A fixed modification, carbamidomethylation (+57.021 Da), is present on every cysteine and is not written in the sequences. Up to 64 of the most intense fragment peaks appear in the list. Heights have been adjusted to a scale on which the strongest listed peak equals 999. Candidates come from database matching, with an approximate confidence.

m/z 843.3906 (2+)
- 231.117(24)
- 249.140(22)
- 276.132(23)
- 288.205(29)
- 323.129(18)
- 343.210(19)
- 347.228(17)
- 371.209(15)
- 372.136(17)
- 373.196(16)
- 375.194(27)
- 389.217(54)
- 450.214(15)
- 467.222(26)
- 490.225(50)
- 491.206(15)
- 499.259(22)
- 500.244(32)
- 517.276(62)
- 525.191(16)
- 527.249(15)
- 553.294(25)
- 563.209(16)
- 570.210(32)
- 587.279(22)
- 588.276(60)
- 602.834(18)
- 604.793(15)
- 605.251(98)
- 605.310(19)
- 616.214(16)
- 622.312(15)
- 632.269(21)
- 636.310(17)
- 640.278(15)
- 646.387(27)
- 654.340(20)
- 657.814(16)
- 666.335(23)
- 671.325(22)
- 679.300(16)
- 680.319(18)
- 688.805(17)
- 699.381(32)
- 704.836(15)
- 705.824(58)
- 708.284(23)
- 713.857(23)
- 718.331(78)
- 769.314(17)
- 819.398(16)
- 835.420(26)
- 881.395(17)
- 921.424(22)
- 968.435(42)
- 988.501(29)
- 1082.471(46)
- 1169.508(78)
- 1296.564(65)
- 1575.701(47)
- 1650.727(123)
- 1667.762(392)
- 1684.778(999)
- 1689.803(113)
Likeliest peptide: QFIQSNSYIDDNNK - 99%
Mods: none
Elemental formula: C72H108N20O27
Calculated monoisotopic mass: 1684.7693 Da
Precursor mass error: -1.6 ppm
Matched intensity: 22%
Cleavages seen: 9 of 13
Protein: Probable dipeptidyl peptidase 3 (YOL057W, Q08225)
Neutral mass: 1684.767 Da
What each peak is: 605.251 y5+; 1169.508 y10+; 718.331 y6+; 517.276 b4+; 705.824 y12++; 389.217 b3+; 490.225 y4+; 1082.471 y9+; 968.435 b8+; 500.244 b4-NH3+; 375.194 y3+; 276.132 b2+; 499.259 b4-H2O+; 587.279 b5-NH3+; 881.395 y7+; 371.209 b3-H2O+; 640.278 y11-H2O++

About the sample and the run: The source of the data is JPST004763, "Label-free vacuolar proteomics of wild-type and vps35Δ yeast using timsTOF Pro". Sample from Saccharomyces cerevisiae. Sample details: strain: BY4741; material: isolated vacuoles; genotype: vps35 deletion; time: stationary phase. The proteins had been digested by trypsin. For these measurements the instrument was timsTOF Pro.